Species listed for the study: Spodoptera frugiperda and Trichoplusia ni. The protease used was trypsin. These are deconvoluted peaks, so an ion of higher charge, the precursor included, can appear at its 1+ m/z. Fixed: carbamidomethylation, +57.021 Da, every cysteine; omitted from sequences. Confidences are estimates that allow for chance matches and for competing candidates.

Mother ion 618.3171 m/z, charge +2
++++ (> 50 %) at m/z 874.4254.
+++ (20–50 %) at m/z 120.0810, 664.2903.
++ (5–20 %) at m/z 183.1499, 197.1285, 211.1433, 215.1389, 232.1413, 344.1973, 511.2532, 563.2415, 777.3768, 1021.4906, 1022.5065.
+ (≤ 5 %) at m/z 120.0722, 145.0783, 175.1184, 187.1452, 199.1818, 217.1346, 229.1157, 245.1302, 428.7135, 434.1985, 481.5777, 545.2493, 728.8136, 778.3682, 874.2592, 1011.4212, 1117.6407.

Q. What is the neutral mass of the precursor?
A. Evaluating 2 × (m/z − 1.00728) gives 1234.620 Da.

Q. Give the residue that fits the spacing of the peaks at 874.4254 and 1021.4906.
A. The two peaks differ by 147.0652; this matches phenylalanine (F), residue mass 147.0684.

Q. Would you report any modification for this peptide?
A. None.

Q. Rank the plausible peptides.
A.
1. LTFPITESDGR	99%

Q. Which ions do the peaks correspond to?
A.
120.08 → imm F
175.12 → y1
183.15 → internal PI-CO
187.15 → a2
197.13 → b2-H2O
211.14 → internal PI
215.14 → b2
217.13 → internal FP-CO
232.14 → y2
245.13 → internal FP
344.20 → b3-H2O
428.71 → y8-H2O²⁺
434.20 → y4
511.25 → y9²⁺
563.24 → y5
664.29 → y6
777.38 → y7
874.43 → y8
1021.49 → y9

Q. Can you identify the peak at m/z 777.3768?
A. The ion observed at m/z 777.3768 is y7. It represents the last 7 residues (ITESDGR), charge 1+.

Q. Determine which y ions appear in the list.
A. y1, y2, y4, y5, y6, y7, y8 and y9.

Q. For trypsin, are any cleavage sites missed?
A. Zero missed sites.

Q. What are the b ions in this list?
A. b2.